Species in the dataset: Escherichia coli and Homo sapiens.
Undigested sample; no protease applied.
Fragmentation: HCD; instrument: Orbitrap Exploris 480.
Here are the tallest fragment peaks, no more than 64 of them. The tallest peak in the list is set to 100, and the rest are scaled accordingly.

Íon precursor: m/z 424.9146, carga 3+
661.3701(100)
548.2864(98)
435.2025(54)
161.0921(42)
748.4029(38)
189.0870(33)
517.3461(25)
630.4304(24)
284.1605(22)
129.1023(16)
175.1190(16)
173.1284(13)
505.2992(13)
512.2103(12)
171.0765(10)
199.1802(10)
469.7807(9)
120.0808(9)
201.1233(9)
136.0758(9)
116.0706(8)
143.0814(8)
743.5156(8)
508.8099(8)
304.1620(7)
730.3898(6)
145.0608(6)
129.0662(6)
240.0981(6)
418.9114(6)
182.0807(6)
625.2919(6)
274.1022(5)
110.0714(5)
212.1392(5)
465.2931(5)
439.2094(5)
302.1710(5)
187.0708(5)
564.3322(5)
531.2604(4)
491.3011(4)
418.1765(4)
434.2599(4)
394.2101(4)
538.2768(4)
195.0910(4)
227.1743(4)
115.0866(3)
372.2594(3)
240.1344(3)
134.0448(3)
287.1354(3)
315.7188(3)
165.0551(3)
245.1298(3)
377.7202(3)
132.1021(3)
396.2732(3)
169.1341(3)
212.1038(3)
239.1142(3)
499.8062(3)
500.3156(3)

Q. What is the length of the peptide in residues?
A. Number of residues: 11.

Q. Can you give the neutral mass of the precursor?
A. 1271.722 Da, which is the difference m/z − 1.00728 multiplied by 3.

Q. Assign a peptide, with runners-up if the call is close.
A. QQSGELLTRLK [0.99]

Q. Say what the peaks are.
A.
517.35  y4+
630.43  y5+
129.10  y1-H2O+
512.21  b5-H2O+
743.52  y6+
508.81  y9++
240.10  b2-NH3+
418.91  prec-H2O+++
625.29  b6-H2O+
465.29  y8++
372.26  y6++
315.72  y5++
239.11  b2-H2O+
499.81  y9-H2O++
500.32  y4-NH3+

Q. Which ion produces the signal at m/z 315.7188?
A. The ion observed at m/z 315.7188 is y5++. It represents the last 5 residues (LTRLK), charge 2+.

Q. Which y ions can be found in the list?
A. y4, y5, y6, y8 and y9.

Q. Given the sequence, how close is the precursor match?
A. That is an error of +1.7 ppm, since the calculated m/z is 424.9139.

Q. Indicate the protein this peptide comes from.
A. Glutaredoxin-1 (GLRX, P35754, Homo sapiens), residues 90 to 100.